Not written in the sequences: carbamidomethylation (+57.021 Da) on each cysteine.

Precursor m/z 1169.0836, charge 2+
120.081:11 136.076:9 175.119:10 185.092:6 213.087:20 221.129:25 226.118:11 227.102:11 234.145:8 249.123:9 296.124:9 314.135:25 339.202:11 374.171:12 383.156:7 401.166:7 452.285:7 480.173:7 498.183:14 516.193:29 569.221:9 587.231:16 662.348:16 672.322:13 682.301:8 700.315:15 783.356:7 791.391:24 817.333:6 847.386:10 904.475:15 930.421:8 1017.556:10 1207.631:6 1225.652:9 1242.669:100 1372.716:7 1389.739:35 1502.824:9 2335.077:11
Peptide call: TFPDTSDALFPQLIENNSLSK
Probability: 0.90
Mods: none | Elemental formula: C104H161N25O36 | Precursor mass error: -0.4 ppm | Bonds covered: 9 of 20 | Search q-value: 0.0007 | Precursor neutral mass: 2336.153 Da
What each peak is:
- y11, 1242.67
- y12, 1389.74
- internal PDTSD, 516.19
- internal PDT, 314.14
- a2, 221.13
- y7, 791.39
- internal PD, 213.09
- y6, 662.35
- internal PDTSDA, 587.23
- y8, 904.48
- imm(F), 120.08
- internal PQ, 226.12
- internal PQL, 339.20
- y9, 1017.56
- y13, 1502.82
- y11-NH3, 1225.65
- internal PDT-H2O, 296.12
- b2, 249.12
- b9-H2O, 930.42
- y2, 234.15
- internal PQLI, 452.29
- internal PDTS, 401.17
- y12-NH3, 1372.72
- internal PD-CO, 185.09
- b8-H2O, 817.33

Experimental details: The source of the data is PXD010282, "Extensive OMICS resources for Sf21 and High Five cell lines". The study covers Spodoptera frugiperda and Trichoplusia ni. Recorded for this sample: strain: Sf21; material: cells; extract: tryptic peptides, high pH reversed-phase prefractionated; method: MaxQuant Andromeda peak list, HCD FTMS. Digestion enzyme: trypsin. Note that fragments of known charge are reported as if singly charged.